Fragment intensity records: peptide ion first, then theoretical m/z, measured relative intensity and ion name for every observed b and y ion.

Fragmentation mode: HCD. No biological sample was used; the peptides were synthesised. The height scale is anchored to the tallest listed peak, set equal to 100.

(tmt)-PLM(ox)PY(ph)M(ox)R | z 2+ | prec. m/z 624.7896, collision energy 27
175.1190 49 y1
322.1544 5 y2
440.3070 74 b2
587.3424 100 b3
662.2368 58 y4
809.2722 25 y5
922.3563 6 y6
927.4249 8 b5
1074.4602 15 b6

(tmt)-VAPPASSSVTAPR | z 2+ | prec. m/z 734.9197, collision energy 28
175.1190 2 y1
272.1717 5 y2
329.2386 63 b1
343.2088 2 y3
400.2757 100 b2
444.2565 2 y4
486.7591 2 y10++
497.3285 4 b3
535.2855 26 y11++
570.8040 2 y12++
665.4184 2 b5
717.3890 2 y7
752.4504 1 b6
804.4210 1 y8
972.5109 5 y10
1025.5829 1 b9
1069.5636 34 y11
1126.6306 1 b10
1140.6007 18 y12
1197.6677 2 b11

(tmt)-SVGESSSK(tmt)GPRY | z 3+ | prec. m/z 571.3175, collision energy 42
182.0812 19 y1
317.2022 57 b1
416.2707 43 b2
435.2350 15 y3
473.2921 58 b3
492.2565 26 y4
512.2928 7 y7++
555.8089 32 y8++
602.3347 100 b4
610.8480 45 b8++
639.3587 56 b9++
648.8409 24 y10++
689.3668 50 b5
698.3751 61 y11++
776.3987 26 b6
863.4308 12 b7
1110.6105 17 y8
1239.6531 21 y9
1296.6746 23 y10
1395.7429 10 y11

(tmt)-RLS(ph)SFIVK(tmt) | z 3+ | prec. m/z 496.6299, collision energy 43
193.6393 39 b1++
250.1813 6 b2++
333.6805 3 b3++
376.2757 93 y1
386.2713 11 b1
450.7307 2 b5++
475.3441 100 y2
499.3554 3 b2
588.4282 22 y3
735.4966 5 y4
822.5287 3 y5

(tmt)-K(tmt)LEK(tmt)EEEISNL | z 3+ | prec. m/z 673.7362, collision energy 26
132.1019 10 y1
246.1448 37 y2
294.2177 13 b1++
333.1768 20 y3
350.7597 10 b2++
415.2810 20 b3++
446.2609 3 y4
593.9100 10 b4++
722.9526 20 b6++
787.4739 100 b7++
844.0159 87 b8++
887.5319 67 b9++
944.5533 40 b10++
1190.6466 7 y8

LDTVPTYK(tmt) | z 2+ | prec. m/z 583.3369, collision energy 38
229.1183 41 b2
330.1660 36 b3
369.2234 17 y4++
376.2757 27 y1
539.3391 34 y2
640.3867 26 y3
737.4395 100 y4
836.5079 1 y5

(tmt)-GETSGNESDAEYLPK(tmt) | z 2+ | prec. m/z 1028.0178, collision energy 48
287.1917 32 b1
376.2757 40 y1
416.2343 58 b2
473.3285 100 y2
517.2819 32 b3
576.3109 16 y8++
586.4125 5 y3
604.3140 26 b4
661.3354 23 b5
749.4759 2 y4
775.3784 35 b6
904.4210 13 b7
991.4530 5 b8
1106.4800 36 b9
1177.5171 7 b10
1306.5597 5 b11

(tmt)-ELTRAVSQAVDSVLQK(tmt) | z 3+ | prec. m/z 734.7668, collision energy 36
252.6708 2 y2++
309.2128 3 y3++
359.2128 6 b1
365.2265 6 b4++
376.2757 36 y1
400.7450 2 b5++
450.2792 3 b6++
472.2969 3 b2
493.7953 4 b7++
504.3343 42 y2
557.8245 15 b8++
573.3445 2 b3
593.3431 28 b9++
617.4184 52 y3
642.8773 21 b10++
700.3907 100 b11++
716.4868 10 y4
743.9068 46 b12++
793.4410 25 b13++
803.5188 41 y5
815.4779 1 y13++
849.9830 17 b14++
866.0018 2 y14++
899.5512 3 b6
914.0123 9 b15++
918.5458 25 y6
922.5438 8 y15++
986.5832 2 b7
1017.6142 8 y7
1088.6512 5 y8
1114.6418 3 b8
1185.6790 4 b9
1216.7098 1 y9
1284.7473 3 b10
1303.7419 2 y10
1399.7743 7 b11
1473.8474 1 y12
1486.8063 3 b12
1585.8748 3 b13
1698.9587 2 b14

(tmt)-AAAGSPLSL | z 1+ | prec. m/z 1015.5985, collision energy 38
219.1339 7 y2
301.2073 81 b1
332.2180 2 y3
372.2444 100 b2
429.2708 11 y4
443.2816 68 b3
500.3030 90 b4
516.3028 1 y5
587.3350 76 b5
684.3878 3 b6
797.4719 9 b7
884.5039 4 b8

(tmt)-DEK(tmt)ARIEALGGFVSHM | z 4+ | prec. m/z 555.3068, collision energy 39
150.0583 4 y1
287.1172 30 y2
345.1971 11 b1
353.5501 4 b5+++
374.1493 11 y3
416.2525 4 b3++
434.2590 11 b7+++
451.7710 3 b4++
457.9380 4 b8+++
473.2177 3 y4
474.2397 3 b2
495.6328 3 b9+++
514.6399 10 b10+++
529.8216 2 b5++
533.6470 68 b11+++
582.3292 7 y14+++
582.6699 32 b12+++
615.6927 10 b13+++
644.7034 8 b14+++
650.8849 8 b7++
686.4034 7 b8++
742.9455 5 b9++
771.4562 11 b10++
799.9670 100 b11++
872.9901 3 y14++
873.5012 45 b12++
923.0353 5 b13++

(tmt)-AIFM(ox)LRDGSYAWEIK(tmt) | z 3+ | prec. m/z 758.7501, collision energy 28
301.2073 31 b1
376.2757 100 y1
414.2914 23 b2
489.3598 77 y2
546.8073 46 b7++
561.3598 15 b3
618.4024 54 y3
700.3657 15 b10++
708.3952 15 b4
735.8843 23 b11++
783.9275 15 y11++
804.4817 38 y4
828.9240 15 b12++
875.5188 15 y5
893.4452 38 b13++
930.9794 15 y13++
949.9872 15 b14++
987.5215 15 y14++
1182.6356 15 y8

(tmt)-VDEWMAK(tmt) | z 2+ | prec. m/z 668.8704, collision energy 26
329.2386 51 b1
376.2757 100 y1
444.2656 93 b2
447.3128 30 y2
573.3082 74 b3
578.3533 40 y3
759.3875 32 b4
764.4327 56 y4
890.4280 37 b5
893.4752 83 y5
961.4651 48 b6
1008.5022 82 y6

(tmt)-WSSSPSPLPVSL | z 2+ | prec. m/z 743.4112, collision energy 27
219.1339 12 y2
318.2024 2 y3
415.2551 81 y4
416.2495 11 b1
590.3136 2 b3
625.3920 8 y6
677.3456 8 b4
809.4767 3 y8
861.4304 27 b6
1070.5729 5 y11
1071.5673 100 b8
1267.6884 5 b10

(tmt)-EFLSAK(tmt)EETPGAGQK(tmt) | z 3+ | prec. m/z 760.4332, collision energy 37
359.2128 38 b1
376.2757 32 y1
393.7372 14 y6++
444.2610 2 y7++
504.3343 8 y2
506.2812 27 b2
561.3558 24 y3
567.8498 15 b6++
619.3653 25 b3
632.3711 34 b7++
689.4144 20 y5
696.8924 57 b8++
706.3973 16 b4
747.4162 41 b9++
751.9326 8 y10++
777.4344 10 b5
786.4671 100 y6
787.4511 33 y11++
795.9426 2 b10++
824.4534 10 b11++
830.9672 18 y12++
859.9719 9 b12++
887.5148 35 y7
952.5119 9 b14++
961.0434 17 y14++
1016.5574 13 y8
1134.6923 3 b6
1145.6000 11 y9
1263.7349 4 b7
1392.7775 5 b8
1493.8252 6 b9